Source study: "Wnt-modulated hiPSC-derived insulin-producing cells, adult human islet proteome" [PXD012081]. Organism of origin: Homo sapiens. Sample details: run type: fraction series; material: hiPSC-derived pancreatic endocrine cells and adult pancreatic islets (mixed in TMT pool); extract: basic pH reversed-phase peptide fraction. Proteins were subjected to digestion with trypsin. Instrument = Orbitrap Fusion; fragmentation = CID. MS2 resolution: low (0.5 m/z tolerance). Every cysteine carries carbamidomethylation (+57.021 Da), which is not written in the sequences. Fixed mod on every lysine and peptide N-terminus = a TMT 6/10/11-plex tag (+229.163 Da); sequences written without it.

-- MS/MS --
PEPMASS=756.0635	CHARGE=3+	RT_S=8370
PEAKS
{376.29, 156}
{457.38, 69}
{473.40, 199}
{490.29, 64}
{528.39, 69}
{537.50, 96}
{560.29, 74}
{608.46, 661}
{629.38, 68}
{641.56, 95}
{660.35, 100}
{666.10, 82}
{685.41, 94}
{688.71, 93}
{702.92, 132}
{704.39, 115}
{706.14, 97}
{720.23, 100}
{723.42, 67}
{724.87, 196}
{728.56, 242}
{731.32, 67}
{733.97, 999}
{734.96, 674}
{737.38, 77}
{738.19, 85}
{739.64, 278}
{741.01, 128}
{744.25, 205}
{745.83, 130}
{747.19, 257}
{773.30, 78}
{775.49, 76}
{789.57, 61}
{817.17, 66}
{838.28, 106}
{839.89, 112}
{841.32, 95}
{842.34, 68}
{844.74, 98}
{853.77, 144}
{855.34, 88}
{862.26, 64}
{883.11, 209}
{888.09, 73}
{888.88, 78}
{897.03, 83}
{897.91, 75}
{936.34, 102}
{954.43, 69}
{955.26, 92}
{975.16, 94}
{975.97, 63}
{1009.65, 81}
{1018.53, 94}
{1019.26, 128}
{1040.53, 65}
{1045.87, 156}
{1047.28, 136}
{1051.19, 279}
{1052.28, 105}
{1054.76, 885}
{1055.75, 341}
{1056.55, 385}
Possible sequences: no reliable match
Observed mass: 2265.169 Da